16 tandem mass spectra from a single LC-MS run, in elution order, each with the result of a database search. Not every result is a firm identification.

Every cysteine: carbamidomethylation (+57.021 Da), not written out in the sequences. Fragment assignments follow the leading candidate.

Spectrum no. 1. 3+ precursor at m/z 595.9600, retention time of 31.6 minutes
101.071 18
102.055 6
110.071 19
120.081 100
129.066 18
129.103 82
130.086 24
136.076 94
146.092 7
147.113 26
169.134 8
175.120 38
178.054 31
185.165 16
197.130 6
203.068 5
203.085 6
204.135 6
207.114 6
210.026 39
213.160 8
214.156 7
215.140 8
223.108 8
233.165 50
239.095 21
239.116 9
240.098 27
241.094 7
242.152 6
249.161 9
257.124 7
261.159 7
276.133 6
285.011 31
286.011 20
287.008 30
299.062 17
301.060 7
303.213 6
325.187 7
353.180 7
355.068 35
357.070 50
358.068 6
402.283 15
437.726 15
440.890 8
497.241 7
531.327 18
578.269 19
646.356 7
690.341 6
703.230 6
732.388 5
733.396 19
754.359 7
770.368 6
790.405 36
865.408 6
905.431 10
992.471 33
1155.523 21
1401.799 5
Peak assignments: {"175.120": "y(1)", "303.213": "y(2)", "402.283": "y(3)", "531.327": "y(4)", "646.356": "y(5)", "733.396": "y(6)", "790.405": "y(7)", "905.431": "y(8)", "992.471": "y(9)", "1155.523": "y(10)", "578.269": "y(10)^2", "261.159": "b(2)", "754.359": "y(13)-H2O^2", "233.165": "a(2)", "101.071": "immonium Q", "102.055": "immonium E", "120.081": "immonium F", "136.076": "immonium Y"}
Proposed sequence: LFQQ(+0.98)IYSDGSDEVKR
Certainty: 0.60
Other possibilities: LFQ(+0.98)QIYSDGSDEVKR, probability 0.35
From protein: Protein SGT1 homolog (SUGT1, Q9Y2Z0); Measured neutral mass: 1784.858 Da

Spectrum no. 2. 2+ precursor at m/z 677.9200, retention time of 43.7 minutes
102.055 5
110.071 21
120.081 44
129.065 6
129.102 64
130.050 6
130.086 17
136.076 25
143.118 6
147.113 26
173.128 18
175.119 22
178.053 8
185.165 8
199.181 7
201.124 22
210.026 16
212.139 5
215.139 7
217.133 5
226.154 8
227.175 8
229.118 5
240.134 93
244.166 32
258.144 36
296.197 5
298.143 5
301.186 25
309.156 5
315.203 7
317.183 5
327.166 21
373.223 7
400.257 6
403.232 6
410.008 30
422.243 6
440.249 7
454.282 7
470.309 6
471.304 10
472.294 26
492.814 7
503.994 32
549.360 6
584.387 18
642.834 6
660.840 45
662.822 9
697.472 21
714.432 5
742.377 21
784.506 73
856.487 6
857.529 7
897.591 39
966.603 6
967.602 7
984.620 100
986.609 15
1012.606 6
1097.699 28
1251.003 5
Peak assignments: {"147.113": "y(1)", "244.166": "y(2)", "315.203": "y(3)", "471.304": "y(4)", "584.387": "y(5)", "697.472": "y(6)", "784.506": "y(7)", "897.591": "y(8)", "984.620": "y(9)", "492.814": "y(9)^2", "1097.699": "y(10)", "549.360": "y(10)^2", "258.144": "b(3)", "129.102": "y(1)-H2O", "130.086": "y(1)-NH3", "226.154": "y(2)-H2O", "454.282": "y(4)-NH3", "966.603": "y(9)-H2O", "967.602": "y(9)-NH3", "240.134": "b(3)-H2O", "440.249": "b(5)-H2O", "173.128": "int. SI-CO", "199.181": "int. IL-CO", "201.124": "int. SI", "227.175": "int. IL", "470.309": "int. SLLR"}
Proposed sequence: GSILSLSLLRAPK
Certainty: 0.90
Modified residues: none; Formula: C61H111N17O17; From protein: Alpha-mannosidase 2C1 (MAN2C1, Q9NTJ4); Measured neutral mass: 1353.825 Da; Residues the ladder does not order: G1-I3

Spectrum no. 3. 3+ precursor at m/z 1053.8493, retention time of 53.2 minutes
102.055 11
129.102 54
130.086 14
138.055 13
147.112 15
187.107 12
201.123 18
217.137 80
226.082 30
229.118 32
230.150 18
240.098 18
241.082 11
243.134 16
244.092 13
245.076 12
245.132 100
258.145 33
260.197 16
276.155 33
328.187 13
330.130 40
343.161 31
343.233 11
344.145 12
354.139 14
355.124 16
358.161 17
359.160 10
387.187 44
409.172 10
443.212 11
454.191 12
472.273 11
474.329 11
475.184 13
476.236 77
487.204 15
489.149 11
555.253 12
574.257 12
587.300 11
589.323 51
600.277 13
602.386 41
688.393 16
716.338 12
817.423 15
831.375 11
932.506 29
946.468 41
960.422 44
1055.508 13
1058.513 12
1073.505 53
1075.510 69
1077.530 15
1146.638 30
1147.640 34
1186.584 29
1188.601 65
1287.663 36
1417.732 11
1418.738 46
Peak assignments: {"147.112": "y(1)", "276.155": "y(2)", "476.236": "y(4)", "589.323": "y(5)", "688.393": "y(6)", "817.423": "y(7)", "946.468": "y(8)", "1075.510": "y(9)", "1188.601": "y(10)", "1287.663": "y(11)", "230.150": "b(2)", "343.233": "b(3)", "472.273": "b(4)", "587.300": "b(5)", "716.338": "b(6)", "831.375": "b(7)", "960.422": "b(8)", "1073.505": "b(9)", "1186.584": "b(10)", "129.102": "y(1)-H2O", "130.086": "y(1)-NH3", "258.145": "y(2)-H2O", "387.187": "y(3)-H2O", "1055.508": "b(9)-H2O", "187.107": "int. SV", "201.123": "int. LS", "226.082": "int. NE-H2O", "229.118": "int. VE", "243.134": "int. IE", "244.092": "int. NE", "245.076": "int. ED", "330.130": "int. AEE", "343.161": "int. NEV", "358.161": "int. IED", "443.212": "int. LAEE", "487.204": "int. IEDE", "489.149": "int. EDED", "102.055": "immonium E"}
Proposed sequence: TKIEDEDELLSVEQNEVIEEEVLAEEK
Certainty: 0.99
Modified residues: none; Formula: C134H219N31O56; From protein: Protein disulfide-isomerase-like protein of the testis (PDILT, Q8N807); Measured neutral mass: 3158.526 Da; Residues the ladder does not order: T1-K2, S11-E16, A24-E25

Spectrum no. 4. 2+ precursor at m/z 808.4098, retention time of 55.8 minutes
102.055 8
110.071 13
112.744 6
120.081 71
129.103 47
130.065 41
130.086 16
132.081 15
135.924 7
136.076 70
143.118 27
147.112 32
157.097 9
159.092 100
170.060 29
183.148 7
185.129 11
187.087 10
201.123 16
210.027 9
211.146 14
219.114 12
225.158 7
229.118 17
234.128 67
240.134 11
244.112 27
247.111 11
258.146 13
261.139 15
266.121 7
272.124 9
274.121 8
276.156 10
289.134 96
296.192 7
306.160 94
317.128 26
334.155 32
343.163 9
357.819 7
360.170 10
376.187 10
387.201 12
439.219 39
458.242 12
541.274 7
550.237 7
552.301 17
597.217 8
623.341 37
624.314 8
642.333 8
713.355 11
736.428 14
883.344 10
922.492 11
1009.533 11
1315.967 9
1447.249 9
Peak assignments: {"147.112": "y(1)", "276.156": "y(2)", "439.219": "y(3)", "552.301": "y(4)", "623.341": "y(5)", "736.428": "y(6)", "922.492": "y(7)", "1009.533": "y(8)", "334.155": "b(2)", "129.103": "y(1)-H2O", "130.086": "y(1)-NH3", "258.146": "y(2)-H2O", "306.160": "a(2)", "185.129": "int. IA", "219.114": "int. FA", "274.121": "int. SW", "387.201": "int. SWI", "458.242": "int. SWIA", "102.055": "immonium E", "120.081": "immonium F", "136.076": "immonium Y", "159.092": "immonium W"}
Proposed sequence: WFATTSWIAIYEK
Certainty: 0.99
Modified residues: none; Formula: C80H110N16O20; From protein: cAMP-dependent protein kinase catalytic subunit gamma (PRKACG, P22612); Measured neutral mass: 1614.805 Da; Residues the ladder does not order: W1-F2, A3-T5

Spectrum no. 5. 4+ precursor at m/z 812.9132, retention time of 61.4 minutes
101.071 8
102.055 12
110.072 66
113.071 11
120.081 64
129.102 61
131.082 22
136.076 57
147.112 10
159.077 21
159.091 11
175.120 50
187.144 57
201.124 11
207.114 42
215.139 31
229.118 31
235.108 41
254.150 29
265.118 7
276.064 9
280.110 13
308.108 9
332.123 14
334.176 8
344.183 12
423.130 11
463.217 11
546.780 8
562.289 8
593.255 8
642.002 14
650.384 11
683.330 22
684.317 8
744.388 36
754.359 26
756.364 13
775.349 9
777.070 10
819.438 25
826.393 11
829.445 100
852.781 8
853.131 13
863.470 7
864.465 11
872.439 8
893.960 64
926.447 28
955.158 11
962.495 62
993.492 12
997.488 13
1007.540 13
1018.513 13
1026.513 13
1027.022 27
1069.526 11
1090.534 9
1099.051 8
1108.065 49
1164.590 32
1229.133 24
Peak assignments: {"175.120": "y(1)", "863.470": "y(8)", "744.388": "y(13)^2", "829.445": "y(15)^2", "893.960": "y(16)^2", "962.495": "y(17)^2", "642.002": "y(17)^3", "1026.513": "y(18)^2", "1108.065": "y(19)^2", "1164.590": "y(20)^2", "819.438": "y(21)^3", "159.077": "b(2)", "1099.051": "y(19)-H2O^2", "254.150": "b(3)-H2O", "775.349": "b(7)-H2O", "872.439": "b(15)-H2O^2", "131.082": "a(2)", "187.144": "int. TL-CO", "201.124": "int. IS", "207.114": "int. SF-CO", "215.139": "int. TL", "229.118": "int. LD", "235.108": "int. SF", "276.064": "int. DC", "280.110": "int. CF-CO", "308.108": "int. CF", "423.130": "int. DCF", "101.071": "immonium Q", "102.055": "immonium E", "110.072": "immonium H", "120.081": "immonium F", "136.076": "immonium Y", "1027.022": "y(18)^2 iso1"}
Proposed sequence: GTLDCFVKIYQHEGISSFFRGAFSNVLR
Certainty: 0.90
Modified residues: only the fixed ones; Formula: C148H222N40O41S; From protein: ADP/ATP translocase 4 (SLC25A31, Q9H0C2); Measured neutral mass: 3247.624 Da; Residues the ladder does not order: G1-T2, L3-V7, G14-I15, S16-R20, G21-L27

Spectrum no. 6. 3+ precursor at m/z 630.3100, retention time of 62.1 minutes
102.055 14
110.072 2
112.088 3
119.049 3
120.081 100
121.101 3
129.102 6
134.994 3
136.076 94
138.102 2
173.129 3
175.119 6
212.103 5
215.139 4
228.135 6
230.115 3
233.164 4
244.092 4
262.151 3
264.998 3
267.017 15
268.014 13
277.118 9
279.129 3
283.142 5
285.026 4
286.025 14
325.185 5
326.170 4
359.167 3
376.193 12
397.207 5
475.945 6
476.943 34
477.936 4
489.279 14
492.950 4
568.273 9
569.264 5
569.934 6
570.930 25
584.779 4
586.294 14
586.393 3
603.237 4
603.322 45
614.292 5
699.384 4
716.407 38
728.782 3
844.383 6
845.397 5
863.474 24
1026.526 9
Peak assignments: {"175.119": "y(1)", "262.151": "y(2)", "376.193": "y(3)", "489.279": "y(4)", "603.322": "y(5)", "716.407": "y(6)", "863.474": "y(7)", "230.115": "b(2)", "359.167": "y(3)-NH3", "699.384": "y(6)-NH3", "212.103": "b(2)-H2O", "325.185": "b(3)-H2O", "326.170": "b(3)-NH3", "397.207": "b(4)-NH3", "568.273": "b(6)-H2O", "569.264": "b(6)-NH3", "844.383": "b(8)-H2O", "215.139": "int. TI", "228.135": "int. LN", "244.092": "int. AGD", "277.118": "int. FE", "102.055": "immonium E", "112.088": "immonium R-NH3", "120.081": "immonium F", "136.076": "immonium Y"}
Proposed sequence: QTIAGDFEYFLNLNSR isolated at M+1
Certainty: 0.90
Modified residues: none; Formula: C85H126N22O27; From protein: Cullin-3 (CUL3, Q13618); Measured neutral mass: 1887.908 Da (M+1 peak); Residues the ladder does not order: Q1-T2, I3-Y9

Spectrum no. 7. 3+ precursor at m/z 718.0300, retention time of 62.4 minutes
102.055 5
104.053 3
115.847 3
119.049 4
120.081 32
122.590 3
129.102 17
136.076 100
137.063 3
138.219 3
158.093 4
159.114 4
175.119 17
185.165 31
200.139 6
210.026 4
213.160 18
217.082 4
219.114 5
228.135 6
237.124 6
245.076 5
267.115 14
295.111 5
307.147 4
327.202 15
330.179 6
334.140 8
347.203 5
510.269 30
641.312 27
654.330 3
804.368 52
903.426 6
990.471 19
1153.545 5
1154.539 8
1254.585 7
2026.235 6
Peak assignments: {"175.119": "y(1)", "347.203": "y(3)", "510.269": "y(4)", "641.312": "y(5)", "804.368": "y(6)", "903.426": "y(7)", "990.471": "y(8)", "1153.545": "y(9)", "1254.585": "y(10)", "213.160": "b(2)", "327.202": "b(3)", "158.093": "y(1)-NH3", "330.179": "y(3)-NH3", "185.165": "a(2)", "200.139": "int. IN-CO", "217.082": "int. TD", "228.135": "int. IN", "245.076": "int. DE", "267.115": "int. YM-CO", "295.111": "int. YM", "102.055": "immonium E", "104.053": "immonium M", "136.076": "immonium Y"}
Proposed sequence: VINLTDEITYSVYMYTAR
Certainty: 0.90
Modified residues: none; Formula: C97H150N22O31S; From protein: Dynein axonemal heavy chain 17 (DNAH17, Q9UFH2); Measured neutral mass: 2151.068 Da; Residues the ladder does not order: V1-I2, L4-I8, T16-A17

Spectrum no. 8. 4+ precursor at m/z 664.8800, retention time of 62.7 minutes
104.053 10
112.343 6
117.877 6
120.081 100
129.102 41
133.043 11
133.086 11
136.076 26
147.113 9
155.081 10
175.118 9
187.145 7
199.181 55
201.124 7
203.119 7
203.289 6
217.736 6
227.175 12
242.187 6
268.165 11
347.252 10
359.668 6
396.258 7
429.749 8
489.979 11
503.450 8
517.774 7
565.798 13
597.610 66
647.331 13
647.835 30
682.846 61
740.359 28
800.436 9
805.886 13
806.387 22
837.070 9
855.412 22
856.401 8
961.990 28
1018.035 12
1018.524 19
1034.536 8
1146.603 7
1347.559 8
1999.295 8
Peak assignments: {"175.118": "y(1)", "565.798": "y(10)^2", "647.331": "y(11)^2", "682.846": "y(12)^2", "740.359": "y(13)^2", "805.886": "y(14)^2", "855.412": "y(15)^2", "1018.035": "y(18)^2", "227.175": "b(2)", "199.181": "a(2)", "268.165": "int. IPG", "396.258": "int. PGLK", "104.053": "immonium M", "136.076": "immonium Y", "806.387": "y(14)^2 iso1"}
Proposed sequence: LIPGLKIIVVMDAYGSELVERGQR
Certainty: 0.90
Modified residues: none; Formula: C119H202N32O34S; From protein: Long-chain-fatty-acid--CoA ligase 1 (ACSL1, P33121); Measured neutral mass: 2655.491 Da; Residues the ladder does not order: P3-K6, I7-V9, G15-Q23

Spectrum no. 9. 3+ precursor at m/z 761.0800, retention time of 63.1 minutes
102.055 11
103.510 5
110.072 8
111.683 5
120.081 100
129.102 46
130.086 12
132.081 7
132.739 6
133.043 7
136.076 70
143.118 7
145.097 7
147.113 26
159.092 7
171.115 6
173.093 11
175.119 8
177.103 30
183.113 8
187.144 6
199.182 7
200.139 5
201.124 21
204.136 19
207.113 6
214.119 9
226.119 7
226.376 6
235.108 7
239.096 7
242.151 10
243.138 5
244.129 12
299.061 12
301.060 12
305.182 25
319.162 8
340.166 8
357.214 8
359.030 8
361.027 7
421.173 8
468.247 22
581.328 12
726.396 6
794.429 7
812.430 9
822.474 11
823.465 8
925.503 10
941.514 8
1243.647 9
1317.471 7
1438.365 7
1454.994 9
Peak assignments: {"147.113": "y(1)", "204.136": "y(2)", "305.182": "y(3)", "468.247": "y(4)", "581.328": "y(5)", "822.474": "y(7)", "173.093": "b(2)", "244.129": "b(3)", "357.214": "b(4)", "812.430": "b(8)", "925.503": "b(9)", "129.102": "y(1)-H2O", "130.086": "y(1)-NH3", "726.396": "y(13)-NH3^2", "226.119": "b(3)-H2O", "794.429": "b(8)-H2O", "145.097": "a(2)", "143.118": "int. LG-CO", "171.115": "int. LG", "207.113": "int. SF-CO", "214.119": "int. NV", "235.108": "int. SF", "242.151": "int. LQ", "421.173": "int. GSFE", "102.055": "immonium E", "120.081": "immonium F", "136.076": "immonium Y"}
Proposed sequence: TAALQNVNILGSFELQLYTGK isolated at M+1
Certainty: 0.90
Modified residues: none; Formula: C103H166N26O32; From protein: Protein-glutamine gamma-glutamyltransferase 4 (TGM4, P49221); Measured neutral mass: 2280.218 Da (M+1 peak); Residues the ladder does not order: T1-A2, Q5-N8, L10-E14, L15-Q16

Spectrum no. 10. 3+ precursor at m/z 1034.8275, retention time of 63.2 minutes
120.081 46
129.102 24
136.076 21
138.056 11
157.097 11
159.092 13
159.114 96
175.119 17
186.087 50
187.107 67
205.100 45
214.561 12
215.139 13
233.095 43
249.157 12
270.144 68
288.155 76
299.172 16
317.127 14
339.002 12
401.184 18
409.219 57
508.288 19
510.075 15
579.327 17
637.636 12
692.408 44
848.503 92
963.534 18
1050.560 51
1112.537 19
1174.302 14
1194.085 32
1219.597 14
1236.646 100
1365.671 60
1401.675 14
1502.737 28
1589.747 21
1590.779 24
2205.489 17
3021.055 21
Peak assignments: {"175.119": "y(1)", "409.219": "y(3)", "508.288": "y(4)", "579.327": "y(5)", "692.408": "y(6)", "848.503": "y(8)", "963.534": "y(9)", "1050.560": "y(10)", "1236.646": "y(11)", "1365.671": "y(12)", "1502.737": "y(13)", "187.107": "b(2)", "288.155": "b(3)", "1219.597": "y(11)-NH3", "270.144": "b(3)-H2O", "401.184": "b(4)-H2O", "159.114": "a(2)", "129.102": "int. GV-CO", "157.097": "int. GV", "186.087": "int. GQ", "205.100": "int. TM-CO", "233.095": "int. TM", "299.172": "int. GQL", "317.127": "int. MGQ", "120.081": "immonium F", "136.076": "immonium Y", "159.092": "immonium W"}
Proposed sequence: SVTMGQLYGQFDSVSHEWSDGVLAVSFR
Certainty: 0.99
Modified residues: none; Formula: C138H204N36O44S; From protein: Dynein axonemal heavy chain 7 (DNAH7, Q8WXX0); Measured neutral mass: 3101.461 Da; Residues the ladder does not order: S1-V2, M4-S15, G21-V22, S26-F27

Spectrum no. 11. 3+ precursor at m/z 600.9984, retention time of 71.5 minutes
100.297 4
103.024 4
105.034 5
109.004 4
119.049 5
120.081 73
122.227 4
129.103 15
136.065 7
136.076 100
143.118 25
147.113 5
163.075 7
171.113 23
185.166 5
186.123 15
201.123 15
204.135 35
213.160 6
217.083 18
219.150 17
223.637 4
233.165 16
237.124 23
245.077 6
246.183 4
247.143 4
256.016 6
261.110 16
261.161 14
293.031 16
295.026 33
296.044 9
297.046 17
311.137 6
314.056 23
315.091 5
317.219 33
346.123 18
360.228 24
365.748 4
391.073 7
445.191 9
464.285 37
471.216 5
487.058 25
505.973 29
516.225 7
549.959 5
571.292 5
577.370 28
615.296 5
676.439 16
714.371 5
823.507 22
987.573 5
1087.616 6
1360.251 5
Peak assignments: {"147.113": "y(1)", "204.135": "y(2)", "317.219": "y(3)", "464.285": "y(4)", "577.370": "y(5)", "676.439": "y(6)", "823.507": "y(7)", "1087.616": "y(9)", "171.113": "b(2)", "615.296": "b(6)", "714.371": "b(7)", "129.103": "y(1)-H2O", "186.123": "y(2)-H2O", "143.118": "a(2)", "185.166": "int. VL-CO", "201.123": "int. VT", "213.160": "int. VL", "217.083": "int. TD", "219.150": "int. FV-CO", "233.165": "int. LF-CO", "245.077": "int. DE", "247.143": "int. FV", "261.161": "int. LF", "311.137": "int. YF", "346.123": "int. TDE", "360.228": "int. FVL", "445.191": "int. VTDE", "120.081": "immonium F", "136.076": "immonium Y"}
Proposed sequence: VAVTDEVTYFVLFLGK
Certainty: 0.99
Modified residues: none; Formula: C87H133N17O24; From protein: Choline transporter-like protein 5 (SLC44A5, Q8NCS7); Measured neutral mass: 1799.973 Da; Residues the ladder does not order: V1-A2, V3-E6, T8-Y9

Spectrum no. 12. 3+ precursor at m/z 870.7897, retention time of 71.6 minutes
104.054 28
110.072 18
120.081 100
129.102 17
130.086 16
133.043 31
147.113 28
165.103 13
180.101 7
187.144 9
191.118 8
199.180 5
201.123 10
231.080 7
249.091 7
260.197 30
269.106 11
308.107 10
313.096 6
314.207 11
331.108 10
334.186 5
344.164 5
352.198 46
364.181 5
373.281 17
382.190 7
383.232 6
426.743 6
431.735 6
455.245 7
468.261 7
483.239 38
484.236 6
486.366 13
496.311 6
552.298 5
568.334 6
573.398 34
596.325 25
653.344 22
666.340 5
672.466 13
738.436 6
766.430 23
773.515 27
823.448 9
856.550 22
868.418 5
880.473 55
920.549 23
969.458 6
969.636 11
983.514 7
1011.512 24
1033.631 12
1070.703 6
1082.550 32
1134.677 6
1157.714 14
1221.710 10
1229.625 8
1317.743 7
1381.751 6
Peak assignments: {"147.113": "y(1)", "260.197": "y(2)", "373.281": "y(3)", "187.144": "y(3)^2", "486.366": "y(4)", "573.398": "y(5)", "672.466": "y(6)", "773.515": "y(7)", "920.549": "y(8)", "1033.631": "y(9)", "1134.677": "y(10)", "1221.710": "y(11)", "1381.751": "y(12)", "352.198": "b(3)", "483.239": "b(4)", "596.325": "b(5)", "653.344": "b(6)", "766.430": "b(7)", "823.448": "b(8)", "880.473": "b(9)", "1011.512": "b(10)", "1082.550": "b(11)", "1229.625": "b(12)", "129.102": "y(1)-H2O", "130.086": "y(1)-NH3", "856.550": "y(8)-CH4SO", "969.636": "y(9)-CH4SO", "1157.714": "y(11)-CH4SO", "1317.743": "y(12)-CH4SO", "334.186": "b(3)-H2O", "431.735": "b(9)-H2O^2", "455.245": "a(4)", "738.436": "a(7)", "983.514": "a(10)", "201.123": "int. TV", "231.080": "int. M(+15.99)T-H2O", "249.091": "int. M(+15.99)T", "269.106": "int. HM", "308.107": "int. FC", "314.207": "int. SLL", "382.190": "int. LHM", "104.054": "immonium M", "110.072": "immonium H", "120.081": "immonium F", "133.043": "immonium C(cam)"}
Proposed sequence: TLHMIGLGGMAFCSTLM(+15.99)TVSLLLK
Certainty: 0.99
Modified residues: oxidation on M17; Formula: C115H196N28O32S4; Measured neutral mass: 2609.347 Da; Residues the ladder does not order: T1-H3

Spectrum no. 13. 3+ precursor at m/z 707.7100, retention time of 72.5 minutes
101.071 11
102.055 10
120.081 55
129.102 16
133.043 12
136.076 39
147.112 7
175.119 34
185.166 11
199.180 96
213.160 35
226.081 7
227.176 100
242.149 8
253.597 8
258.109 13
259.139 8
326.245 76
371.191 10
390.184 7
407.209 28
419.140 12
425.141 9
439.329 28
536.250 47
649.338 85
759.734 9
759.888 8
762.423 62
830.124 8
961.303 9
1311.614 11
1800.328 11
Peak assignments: {"175.119": "y(1)", "407.209": "y(3)", "536.250": "y(4)", "649.338": "y(5)", "762.423": "y(6)", "1311.614": "y(10)", "227.176": "b(2)", "326.245": "b(3)", "439.329": "b(4)", "259.139": "y(2)-NH3", "390.184": "y(3)-NH3", "199.180": "a(2)", "185.166": "int. IV-CO", "213.160": "int. IV", "242.149": "int. QI", "101.071": "immonium Q", "102.055": "immonium E", "120.081": "immonium F", "133.043": "immonium C(cam)"}
Proposed sequence: IIVILQ(+0.98)EFCNQIIEMTR
Certainty: 0.45
Other possibilities: IIVILQEFCNQIIEMTR isolated at M+1, probability 0.35; IIVILQEFCN(+0.98)QIIEMTR, probability 0.10; IIVILQEFCNQ(+0.98)IIEMTR, probability 0.10
From protein: Dynein axonemal heavy chain 17 (DNAH17, Q9UFH2); Measured neutral mass: 2120.108 Da

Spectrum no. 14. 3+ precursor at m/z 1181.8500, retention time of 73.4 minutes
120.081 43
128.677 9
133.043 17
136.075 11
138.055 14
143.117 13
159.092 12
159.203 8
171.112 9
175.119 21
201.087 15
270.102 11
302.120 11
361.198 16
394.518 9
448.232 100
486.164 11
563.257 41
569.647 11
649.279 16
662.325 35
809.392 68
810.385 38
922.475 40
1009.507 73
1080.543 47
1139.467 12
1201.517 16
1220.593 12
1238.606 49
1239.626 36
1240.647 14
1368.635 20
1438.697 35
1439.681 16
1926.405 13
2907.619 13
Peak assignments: {"175.119": "y(1)", "361.198": "y(2)", "448.232": "y(3)", "563.257": "y(4)", "662.325": "y(5)", "809.392": "y(6)", "922.475": "y(7)", "1009.507": "y(8)", "1080.543": "y(9)", "1238.606": "y(11)", "1438.697": "y(13)", "171.112": "b(2)", "649.279": "b(6)", "1220.593": "y(11)-H2O", "143.117": "a(2)", "201.087": "int. AE", "120.081": "immonium F", "133.043": "immonium C(cam)", "159.092": "immonium W"}
Proposed sequence: GLCGNFN(+0.98)GDTTDDFTTSMGIAEGTASLFVDSWR
Certainty: 0.80
Other possibilities: GLCGN(+0.98)FNGDTTDDFTTSMGIAEGTASLFVDSWR, probability 0.05
From protein: Mucin-6 (MUC6, Q6W4X9); Measured neutral mass: 3542.528 Da

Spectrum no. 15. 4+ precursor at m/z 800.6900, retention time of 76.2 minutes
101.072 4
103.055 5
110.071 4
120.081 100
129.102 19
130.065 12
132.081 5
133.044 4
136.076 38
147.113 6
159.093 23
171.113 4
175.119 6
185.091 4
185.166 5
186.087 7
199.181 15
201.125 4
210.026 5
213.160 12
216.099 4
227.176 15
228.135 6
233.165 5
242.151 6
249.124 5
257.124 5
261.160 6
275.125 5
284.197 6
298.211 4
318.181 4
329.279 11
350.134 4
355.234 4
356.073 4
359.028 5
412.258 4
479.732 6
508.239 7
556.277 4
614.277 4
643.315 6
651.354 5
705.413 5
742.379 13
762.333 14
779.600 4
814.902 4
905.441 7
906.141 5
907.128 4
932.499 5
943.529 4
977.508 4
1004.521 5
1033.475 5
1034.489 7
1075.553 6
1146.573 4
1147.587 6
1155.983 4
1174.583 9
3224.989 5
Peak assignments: {"147.113": "y(1)", "556.277": "y(4)", "643.315": "y(5)", "742.379": "y(6)", "905.441": "y(7)", "1004.521": "y(8)", "1075.553": "y(9)", "275.125": "b(2)", "762.333": "b(6)", "1033.475": "b(9)", "1146.573": "b(10)", "129.102": "y(1)-H2O", "479.732": "b(8)-H2O^2", "508.239": "b(9)-H2O^2", "171.113": "int. GL", "185.166": "int. VL-CO", "186.087": "int. QG", "199.181": "int. LI-CO", "213.160": "int. VL", "227.176": "int. LI", "242.151": "int. IQ", "257.124": "int. QGA", "284.197": "int. GLI", "298.211": "int. AIL", "350.134": "int. SDF", "355.234": "int. LIQ", "412.258": "int. GLIQ", "101.072": "immonium Q", "110.071": "immonium H", "120.081": "immonium F", "136.076": "immonium Y", "159.093": "immonium W"}
Proposed sequence: HHWSDVLTGLIQGALVAILVAVYVSDFFK isolated at M+1
Certainty: 0.90
Modified residues: none; Formula: C153H232N36O39; From protein: Phospholipid phosphatase 1 (PLPP1, O14494); Measured neutral mass: 3198.731 Da (M+1 peak); Residues the ladder does not order: W3-V6, L7-G9, I11-V20, D26-F28

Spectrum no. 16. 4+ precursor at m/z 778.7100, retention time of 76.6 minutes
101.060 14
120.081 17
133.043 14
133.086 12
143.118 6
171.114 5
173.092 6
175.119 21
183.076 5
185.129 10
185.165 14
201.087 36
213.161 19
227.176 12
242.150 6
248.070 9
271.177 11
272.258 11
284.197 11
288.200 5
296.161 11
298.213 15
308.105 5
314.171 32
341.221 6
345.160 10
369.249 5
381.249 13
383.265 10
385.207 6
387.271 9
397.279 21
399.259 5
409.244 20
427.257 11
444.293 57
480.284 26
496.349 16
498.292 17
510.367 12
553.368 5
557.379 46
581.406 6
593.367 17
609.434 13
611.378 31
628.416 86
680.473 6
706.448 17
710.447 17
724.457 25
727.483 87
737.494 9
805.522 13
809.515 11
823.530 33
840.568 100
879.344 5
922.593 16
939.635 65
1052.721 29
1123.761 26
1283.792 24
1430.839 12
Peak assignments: {"175.119": "y(1)", "288.200": "y(2)", "387.271": "y(3)", "444.293": "y(4)", "557.379": "y(5)", "628.416": "y(6)", "727.483": "y(7)", "840.568": "y(8)", "939.635": "y(9)", "1052.721": "y(10)", "1123.761": "y(11)", "1283.792": "y(12)", "201.087": "b(2)", "314.171": "b(3)", "427.257": "b(4)", "498.292": "b(5)", "611.378": "b(6)", "724.457": "b(7)", "823.530": "b(8)", "922.593": "b(9)", "271.177": "y(2)-NH3", "183.076": "b(2)-H2O", "296.161": "b(3)-H2O", "409.244": "b(4)-H2O", "480.284": "b(5)-H2O", "593.367": "b(6)-H2O", "706.448": "b(7)-H2O", "805.522": "b(8)-H2O", "173.092": "a(2)", "399.259": "a(4)", "143.118": "int. GI-CO", "171.114": "int. GI", "185.129": "int. AL", "185.165": "int. LV-CO", "213.161": "int. LV", "227.176": "int. LI", "242.150": "int. LAG", "248.070": "int. SC", "284.197": "int. VLA", "298.213": "int. ALI", "308.105": "int. CF", "341.221": "int. VLAG", "345.160": "int. CAL", "369.249": "int. ALIA", "383.265": "int. VVLA", "397.279": "int. ALLV", "120.081": "immonium F", "133.043": "immonium C(cam)"}
Proposed sequence: EALIALLVVLAGISASCFCALVIVAIGVLR
Certainty: 0.99
Modified residues: only the fixed ones; Formula: C143H247N35O37S2; From protein: Transmembrane protein 210 (TMEM210, A6NLX4); Measured neutral mass: 3110.811 Da; Residues the ladder does not order: E1-A2, L10-F18

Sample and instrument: Species: Homo sapiens. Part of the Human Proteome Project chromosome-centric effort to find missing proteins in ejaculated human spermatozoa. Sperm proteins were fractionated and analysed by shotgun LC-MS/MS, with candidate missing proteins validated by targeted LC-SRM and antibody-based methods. Recorded for this sample: material: ejaculated spermatozoa. Protease: trypsin. MS/MS fragmentation: HCD.